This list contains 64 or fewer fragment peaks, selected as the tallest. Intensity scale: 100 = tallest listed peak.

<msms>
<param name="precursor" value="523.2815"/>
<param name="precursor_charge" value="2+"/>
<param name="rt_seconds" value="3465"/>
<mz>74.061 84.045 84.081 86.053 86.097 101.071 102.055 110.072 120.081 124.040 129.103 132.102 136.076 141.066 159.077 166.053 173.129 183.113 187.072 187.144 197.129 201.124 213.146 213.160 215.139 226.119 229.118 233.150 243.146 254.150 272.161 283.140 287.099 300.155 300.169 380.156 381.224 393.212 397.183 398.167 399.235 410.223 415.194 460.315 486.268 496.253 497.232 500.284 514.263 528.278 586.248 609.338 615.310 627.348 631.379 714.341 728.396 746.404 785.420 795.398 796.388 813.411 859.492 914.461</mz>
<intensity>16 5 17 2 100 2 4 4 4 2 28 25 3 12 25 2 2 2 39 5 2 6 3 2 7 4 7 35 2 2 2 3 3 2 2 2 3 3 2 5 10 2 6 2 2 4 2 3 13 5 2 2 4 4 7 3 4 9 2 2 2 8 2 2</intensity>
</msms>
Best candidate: GEIDGNKVTL
Conf.: 99%
Other possibilities: n/a
Mods: none
Elemental formula: C44H76N12O17
Monoisotopic mass: 1044.5451 Da
What each peak is: imm(L/I) at 86.097, b2+ at 187.072, y2+ at 233.150, a2+ at 159.077, y1+ at 132.102, imm(K-NH3) at 84.081, imm(T) at 74.061, int. GNKV at 399.235, y7+ at 746.404, b8+ at 813.411, int. ID at 229.118, y6+ at 631.379, y2-H2O+ at 215.139, int. VT at 201.124, int. DGNK at 415.194, imm(E-H2O) at 84.045, imm(E) at 102.055, y7-H2O+ at 728.396, b7+ at 714.341, int. DGN at 287.099, int. VT-CO at 173.129, b3+ at 300.155, int. NK at 243.146, b8-H2O+ at 795.398, int. GNK at 300.169, b8-NH3+ at 796.388, y4+ at 460.315, b6+ at 586.248, y8+ at 859.492, b9+ at 914.461, a8+ at 785.420, a3+ at 272.161, int. VT-H2O at 183.113

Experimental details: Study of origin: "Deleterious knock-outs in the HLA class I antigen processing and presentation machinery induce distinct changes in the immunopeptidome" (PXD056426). The sample under study is from Homo sapiens. The study examines how knocking out single genes of the HLA class I antigen processing and presentation machinery (B2M, TAP1, TAP2, TAPBP, IRF2, PDIA3, ERAP1, GANAB, SPPL3, CANX, CALR) in isogenic HAP1 cells changes the presented immunopeptidome compared with wild type cells. Three biological replicates per clone were immunoprecipitated for HLA-I peptides and measured by DDA and DIA, alongside shotgun proteomics. Experimental condition: strain: HAP1; material: cultured cells; extract: HLA class I immunopeptides (W6/32 immunoprecipitation). No protease step here; the peptides were measured undigested. Acquisition: HCD on Q Exactive HF.